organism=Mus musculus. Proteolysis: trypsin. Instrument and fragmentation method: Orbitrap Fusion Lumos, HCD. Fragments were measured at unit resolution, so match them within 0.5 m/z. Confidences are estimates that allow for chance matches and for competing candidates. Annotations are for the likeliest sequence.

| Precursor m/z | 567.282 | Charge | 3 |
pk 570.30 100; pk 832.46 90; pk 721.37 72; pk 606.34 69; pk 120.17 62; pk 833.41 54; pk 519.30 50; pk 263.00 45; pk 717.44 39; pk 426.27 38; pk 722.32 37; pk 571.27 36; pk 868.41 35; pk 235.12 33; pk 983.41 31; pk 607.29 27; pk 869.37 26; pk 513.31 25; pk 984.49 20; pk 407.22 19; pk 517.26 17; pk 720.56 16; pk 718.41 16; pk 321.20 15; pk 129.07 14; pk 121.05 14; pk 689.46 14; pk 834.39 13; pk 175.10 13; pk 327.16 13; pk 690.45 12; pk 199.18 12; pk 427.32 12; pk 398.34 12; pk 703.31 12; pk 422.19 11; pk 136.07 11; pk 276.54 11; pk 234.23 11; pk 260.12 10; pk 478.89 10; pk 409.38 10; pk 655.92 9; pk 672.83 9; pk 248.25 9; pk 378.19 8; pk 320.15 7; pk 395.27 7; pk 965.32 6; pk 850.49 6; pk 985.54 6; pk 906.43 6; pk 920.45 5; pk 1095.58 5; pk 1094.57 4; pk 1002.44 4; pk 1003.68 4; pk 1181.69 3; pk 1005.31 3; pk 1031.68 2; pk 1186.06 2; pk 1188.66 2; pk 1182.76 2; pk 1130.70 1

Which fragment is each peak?
F immonium at 120.17, a1 or y1-H2O at 129.07, y2 at 234.23, y5++ at 260.12, y3 at 321.20, b3 at 327.16, a4 at 398.34, b4-NH3 at 409.38, y4 at 422.19, b4 at 426.27, b4 isotope at 427.32, b5 at 513.31, y5 at 519.30, b6 at 570.30, b6 isotope at 571.27, y6 at 606.34, y6 isotope at 607.29, a7 at 689.46, y7-H2O at 703.31, b7 at 717.44, b7 isotope at 718.41, y7 at 721.37, y7 isotope at 722.32, b8 at 832.46, b8 isotope at 833.41, y8-H2O at 850.49, y8 at 868.41, y9 at 983.41, y9 isotope at 984.49, b10 at 1094.57, b11 at 1181.69, b11 isotope at 1182.76

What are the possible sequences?
RAVVSGFDFDSPTSSK (0.99)

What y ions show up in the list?
y2, y3, y4, y5, y6, y7, y8 and y9.

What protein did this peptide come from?
Rho guanine nucleotide exchange factor 26 (Arhgef26, D3YYY8), residues 317 to 332.

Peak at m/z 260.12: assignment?
At m/z 260.12: y5++, corresponding to the last 5 residues (PTSSK), charge 2+.